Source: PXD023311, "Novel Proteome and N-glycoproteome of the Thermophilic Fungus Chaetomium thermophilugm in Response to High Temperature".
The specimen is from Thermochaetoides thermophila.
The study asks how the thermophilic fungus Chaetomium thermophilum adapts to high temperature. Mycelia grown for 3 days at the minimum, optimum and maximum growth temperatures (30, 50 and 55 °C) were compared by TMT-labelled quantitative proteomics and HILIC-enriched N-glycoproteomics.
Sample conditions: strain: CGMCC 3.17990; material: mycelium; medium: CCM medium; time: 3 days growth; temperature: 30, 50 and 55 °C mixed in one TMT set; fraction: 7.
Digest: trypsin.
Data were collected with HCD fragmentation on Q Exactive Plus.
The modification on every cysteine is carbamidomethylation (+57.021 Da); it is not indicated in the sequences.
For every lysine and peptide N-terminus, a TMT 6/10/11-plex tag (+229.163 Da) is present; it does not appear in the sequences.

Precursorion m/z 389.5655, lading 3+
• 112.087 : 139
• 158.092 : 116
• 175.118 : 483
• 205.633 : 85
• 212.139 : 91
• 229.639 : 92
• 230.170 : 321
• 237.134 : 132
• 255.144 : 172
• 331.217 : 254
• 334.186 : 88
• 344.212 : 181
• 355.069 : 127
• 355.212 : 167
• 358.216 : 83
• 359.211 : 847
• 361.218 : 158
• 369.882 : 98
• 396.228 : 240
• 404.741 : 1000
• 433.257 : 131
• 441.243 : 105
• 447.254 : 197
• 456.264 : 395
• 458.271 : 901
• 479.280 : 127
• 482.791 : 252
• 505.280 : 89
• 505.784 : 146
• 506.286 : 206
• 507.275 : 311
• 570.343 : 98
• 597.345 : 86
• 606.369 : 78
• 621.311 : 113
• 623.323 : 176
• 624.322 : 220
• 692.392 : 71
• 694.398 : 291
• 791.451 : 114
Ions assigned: 175.12 y1, 361.22 y3, 458.27 y4, 229.64 y4 2+, 404.74 y7 2+, 359.21 b1, 456.26 b2, 355.21 b4 2+, 447.25 b6 2+, 158.09 y1-NH3, 441.24 y4-NH3, 597.35 y5-NH3, 694.40 y6-NH3, 791.45 y7-NH3, 396.23 y7-NH3 2+, 692.39 b4-NH3, 331.22 a1, 112.09 immonium R-NH3, 230.17 cleaved tag
Peptide call: EPPRPSVR
Posterior probability: 99%
Formula: C48[13C]4H88N15[15N]O14; Precursor error: -2.0 ppm; Cleavages seen: 6 of 7; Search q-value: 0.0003; Measured neutral mass: 1165.675 Da; Residues the ladder does not order: P3-R4